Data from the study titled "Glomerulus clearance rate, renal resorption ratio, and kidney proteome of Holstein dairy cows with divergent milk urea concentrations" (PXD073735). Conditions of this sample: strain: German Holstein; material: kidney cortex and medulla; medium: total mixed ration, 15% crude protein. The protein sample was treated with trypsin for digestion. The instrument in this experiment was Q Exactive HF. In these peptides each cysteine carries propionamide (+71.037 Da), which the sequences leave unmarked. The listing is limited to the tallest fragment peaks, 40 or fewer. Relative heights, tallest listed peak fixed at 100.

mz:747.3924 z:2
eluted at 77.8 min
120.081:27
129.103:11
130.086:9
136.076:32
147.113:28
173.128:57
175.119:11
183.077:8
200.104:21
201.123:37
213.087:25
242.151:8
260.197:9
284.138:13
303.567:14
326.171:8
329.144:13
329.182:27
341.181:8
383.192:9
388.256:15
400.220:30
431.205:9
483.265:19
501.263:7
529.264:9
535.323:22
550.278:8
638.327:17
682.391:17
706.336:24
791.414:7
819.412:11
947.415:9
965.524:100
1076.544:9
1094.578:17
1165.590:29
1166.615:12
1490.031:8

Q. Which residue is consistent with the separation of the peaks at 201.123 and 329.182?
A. Observed difference: 128.059. Matching residue: glutamine (Q). Residue mass: 128.059.

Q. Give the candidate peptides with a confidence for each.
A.
- SLQAEPWFFGAIK | almost certain, 99%

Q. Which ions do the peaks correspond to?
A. 120.081 (imm F), 129.103 (y1-18), 130.086 (y1-17), 147.113 (y1), 173.128 (a2), 200.104 (QA internal), 201.123 (b2), 242.151 (LQ internal), 260.197 (y2), 284.138 (PW internal), 329.144 (QAE internal), 329.182 (b3), 383.192 (b4-17), 388.256 (y4), 400.220 (b4), 431.205 (PWF internal), 483.265 (y8(2+)), 501.263 (a5), 529.264 (b5), 535.323 (y5), 638.327 (y11-18(2+)), 682.391 (y6), 706.336 (PWFFGA internal), 965.524 (y8), 1076.544 (y9-18), 1094.578 (y9), 1165.590 (y10)

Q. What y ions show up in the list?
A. y1, y2, y4, y5, y6, y8, y9 and y10.

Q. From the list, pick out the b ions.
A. b2, b3, b4 and b5.

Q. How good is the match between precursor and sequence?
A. The error is -0.8 ppm, given a calculated m/z of 747.3930.

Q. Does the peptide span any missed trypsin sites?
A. No.